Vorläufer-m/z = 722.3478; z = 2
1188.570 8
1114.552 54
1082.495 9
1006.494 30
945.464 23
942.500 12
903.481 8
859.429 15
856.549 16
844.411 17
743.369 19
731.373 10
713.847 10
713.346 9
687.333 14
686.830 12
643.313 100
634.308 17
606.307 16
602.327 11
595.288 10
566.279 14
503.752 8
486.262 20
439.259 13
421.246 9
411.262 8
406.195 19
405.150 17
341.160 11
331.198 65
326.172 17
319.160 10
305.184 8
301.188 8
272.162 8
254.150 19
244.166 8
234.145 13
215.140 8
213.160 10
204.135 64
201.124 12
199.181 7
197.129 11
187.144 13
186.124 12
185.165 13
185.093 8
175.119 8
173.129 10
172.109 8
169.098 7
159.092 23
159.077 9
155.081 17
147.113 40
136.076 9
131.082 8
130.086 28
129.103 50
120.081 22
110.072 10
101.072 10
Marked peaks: 110.072 [H immonium] | 129.103 [y1-H2O] | 130.086 [y1-NH3] | 131.082 [a2] | 147.113 [y1] | 155.081 [int(PG)] | 159.077 [b2] | 159.092 [W immonium] | 173.129 [int(SI-CO)] | 185.093 [int(SP)] | 186.124 [y2-H2O] | 201.124 [int(SI)] | 204.135 [y2] | 319.160 [y3] | 341.160 [int(PGW)] | 406.195 [y4] | 566.279 [y10++] | 606.307 [y6] | 634.308 [y12-H2O++] | 643.313 [y12++] | 686.830 [y13++] | 687.333 [y13++ 13C] | 713.346 [parent-H2O++] | 713.847 [parent-H2O++ 13C] | 743.369 [y7] | 844.411 [y8] | 945.464 [y9] | 1188.570 [y11]
Best match: ASPGWTTHSISDGK
ID confidence: almost certain
Chemical formula: C62H94N18O22 | Theoretical neutral mass: 1442.6790 Da | Mass error: +1.4 ppm | Cleavages seen: 12 of 13 | Protein's organism: Homo sapiens | Neutral mass: 1442.681 Da | Order not shown by the fragments: S9-I10

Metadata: Species sampled: Homo sapiens. Conditions of this sample: method: Q Exactive, LC-MS/MS. Dissociation method: HCD.